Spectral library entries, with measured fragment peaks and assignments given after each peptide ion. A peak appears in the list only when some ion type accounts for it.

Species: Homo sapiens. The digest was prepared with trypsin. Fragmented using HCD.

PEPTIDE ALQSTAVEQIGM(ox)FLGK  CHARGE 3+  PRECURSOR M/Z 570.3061
101.072 (rel. 273) [imm. Q]
102.056 (rel. 187) [imm. E]
120.081 (rel. 373) [imm. F]
129.103 (rel. 252) [y1-H2O]
130.087 (rel. 138) [y1-NH3]
147.113 (rel. 280) [y1]
157.134 (rel. 999) [a2]
185.129 (rel. 386) [b2]
204.135 (rel. 277) [y2]
313.188 (rel. 87) [b3]
317.219 (rel. 81) [y3]
352.133 (rel. 81) [internal GM(ox)F]
464.289 (rel. 109) [y4]
554.293 (rel. 100) [b6-H2O]
572.302 (rel. 105) [b6]
604.345 (rel. 280) [y6-CH4SO]
668.346 (rel. 533) [y6]
717.430 (rel. 87) [y7-CH4SO]
781.429 (rel. 192) [y7]
892.464 (rel. 80) [y8-NH3]
Confidence: high, 99%